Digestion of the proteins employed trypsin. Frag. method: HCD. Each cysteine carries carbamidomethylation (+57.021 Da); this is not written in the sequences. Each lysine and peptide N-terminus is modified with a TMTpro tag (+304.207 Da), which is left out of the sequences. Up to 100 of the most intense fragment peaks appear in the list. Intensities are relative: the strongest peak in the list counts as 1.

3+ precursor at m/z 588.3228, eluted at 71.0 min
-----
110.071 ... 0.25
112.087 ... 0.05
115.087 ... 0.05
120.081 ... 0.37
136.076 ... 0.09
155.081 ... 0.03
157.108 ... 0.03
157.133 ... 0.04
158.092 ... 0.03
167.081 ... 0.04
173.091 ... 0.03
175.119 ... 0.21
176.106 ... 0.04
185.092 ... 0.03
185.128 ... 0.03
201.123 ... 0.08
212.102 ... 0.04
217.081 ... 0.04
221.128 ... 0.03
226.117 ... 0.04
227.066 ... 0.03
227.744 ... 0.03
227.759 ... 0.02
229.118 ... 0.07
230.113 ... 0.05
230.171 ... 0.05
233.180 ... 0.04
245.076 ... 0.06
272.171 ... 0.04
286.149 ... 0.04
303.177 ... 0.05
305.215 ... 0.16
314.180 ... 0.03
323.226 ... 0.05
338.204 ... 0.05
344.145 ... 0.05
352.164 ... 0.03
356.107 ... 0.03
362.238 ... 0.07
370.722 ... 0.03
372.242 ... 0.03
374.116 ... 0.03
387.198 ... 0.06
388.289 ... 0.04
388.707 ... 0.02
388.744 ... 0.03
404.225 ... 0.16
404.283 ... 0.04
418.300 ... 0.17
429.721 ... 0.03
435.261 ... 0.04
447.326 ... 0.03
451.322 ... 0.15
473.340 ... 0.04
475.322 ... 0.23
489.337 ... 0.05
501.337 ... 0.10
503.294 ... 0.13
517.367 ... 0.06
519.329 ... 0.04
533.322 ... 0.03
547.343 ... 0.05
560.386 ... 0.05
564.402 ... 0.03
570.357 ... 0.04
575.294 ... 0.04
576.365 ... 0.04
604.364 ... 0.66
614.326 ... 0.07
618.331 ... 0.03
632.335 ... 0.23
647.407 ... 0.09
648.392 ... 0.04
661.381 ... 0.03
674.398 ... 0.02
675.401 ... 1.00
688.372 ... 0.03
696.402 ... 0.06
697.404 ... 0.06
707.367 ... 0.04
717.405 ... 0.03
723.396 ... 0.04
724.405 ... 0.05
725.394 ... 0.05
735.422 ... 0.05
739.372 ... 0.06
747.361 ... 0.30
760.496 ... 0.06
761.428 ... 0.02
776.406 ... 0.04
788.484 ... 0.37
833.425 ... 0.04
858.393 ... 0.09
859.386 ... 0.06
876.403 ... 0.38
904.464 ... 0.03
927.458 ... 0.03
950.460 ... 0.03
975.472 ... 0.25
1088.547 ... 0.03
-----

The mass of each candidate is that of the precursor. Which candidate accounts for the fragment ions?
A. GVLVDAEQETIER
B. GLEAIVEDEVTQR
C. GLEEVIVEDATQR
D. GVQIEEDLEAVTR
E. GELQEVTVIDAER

(B)

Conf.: 0.99
Peak assignments:
  175.119 y1+
  303.177 y2+
  404.225 y3+
  503.294 y4+
  632.335 y5+
  747.361 y6+
  876.403 y7+
  975.472 y8+
  1088.547 y9+
  362.238 b1+
  475.322 b2+
  604.364 b3+
  675.401 b4+
  788.484 b5+
  157.108 y1-H2O+
  158.092 y1-NH3+
  286.149 y2-NH3+
  387.198 y3-NH3+
  614.326 y5-H2O+
  858.393 y7-H2O+
  859.386 y7-NH3+
  447.326 a2+
  576.365 a3+
  647.407 a4+
  157.133 internal-AI-CO
  185.128 internal-AI
  201.123 internal-VT
  212.102 internal-TQ-H2O
  217.081 internal-ED-CO
  227.066 internal-ED-H2O
  229.118 internal-VE
  230.113 internal-TQ
  245.076 internal-ED
  344.145 internal-VED
  112.087 imm R-NH3
  305.215 cleaved tag